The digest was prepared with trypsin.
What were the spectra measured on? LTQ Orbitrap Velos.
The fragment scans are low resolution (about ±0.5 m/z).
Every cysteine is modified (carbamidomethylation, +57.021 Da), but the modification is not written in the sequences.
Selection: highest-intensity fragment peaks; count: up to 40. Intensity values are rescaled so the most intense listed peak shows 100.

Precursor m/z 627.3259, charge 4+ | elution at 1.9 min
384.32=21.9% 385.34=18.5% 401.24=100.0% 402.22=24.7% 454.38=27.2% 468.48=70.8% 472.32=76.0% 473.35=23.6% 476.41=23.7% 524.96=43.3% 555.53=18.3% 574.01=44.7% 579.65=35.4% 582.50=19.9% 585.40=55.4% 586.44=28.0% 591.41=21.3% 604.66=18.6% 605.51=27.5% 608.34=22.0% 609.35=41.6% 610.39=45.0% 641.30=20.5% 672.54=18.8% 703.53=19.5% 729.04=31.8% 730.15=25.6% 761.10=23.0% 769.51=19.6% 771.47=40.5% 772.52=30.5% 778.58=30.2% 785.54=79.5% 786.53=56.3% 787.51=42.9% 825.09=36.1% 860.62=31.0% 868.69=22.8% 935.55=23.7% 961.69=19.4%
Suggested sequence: AIHTLWNVLDELDQAW(+15.99)LPVEK 0.40
Observed mass: 2505.274 Da
Annotated peaks: 454.38 y4-H2O | 468.48 b8(2+) | 472.32 y4 | 473.35 y4 13C | 524.96 b9(2+) | 582.50 b10(2+) | 585.40 y5 | 586.44 y5 13C | 672.54 y11(2+) | 703.53 b12(2+) | 761.10 b13(2+) | 769.51 y6-H2O | 825.09 b14(2+) | 860.62 b15(2+) | 935.55 b8 | 961.69 b16(2+)